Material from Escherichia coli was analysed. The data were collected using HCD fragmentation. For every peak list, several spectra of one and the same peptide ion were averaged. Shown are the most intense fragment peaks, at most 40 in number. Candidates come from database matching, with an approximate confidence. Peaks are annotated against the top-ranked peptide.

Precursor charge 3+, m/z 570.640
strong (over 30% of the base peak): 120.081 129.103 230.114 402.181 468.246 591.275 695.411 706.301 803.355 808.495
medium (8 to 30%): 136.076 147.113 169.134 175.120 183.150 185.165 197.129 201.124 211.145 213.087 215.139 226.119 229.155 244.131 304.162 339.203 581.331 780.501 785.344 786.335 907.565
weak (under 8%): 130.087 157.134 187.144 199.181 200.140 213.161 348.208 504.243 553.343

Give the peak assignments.
y7+ = 803.355; y7++ = 402.181; y6+ = 706.301; y5+ = 591.275; int(PQLE) = 468.246; b7+ = 808.495; b6+ = 695.411; int(PQLEI) = 581.331; int(PQ) = 226.119; y1+ = 175.120; int(VP) = 197.129; b2-NH3+ = 211.145; b6-H2O++ = 339.203; y2+ = 304.162; int(PN(+0.98)) = 213.087; int(VP-CO) = 169.134; y7-H2O+ = 785.344; int(IV-CO) = 185.165; a7+ = 780.501; b8+ = 907.565; y7-NH3+ = 786.335; b6++ = 348.208; y4+ = 504.243; int(IV) = 213.161

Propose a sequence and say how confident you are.
- KVPQLEIVPN(+0.98)SAEER (confident)

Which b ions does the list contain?
b6, b7 and b8.

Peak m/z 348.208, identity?
m/z 348.208 = b6++; the first 6 residues (KVPQLE), charge 2+.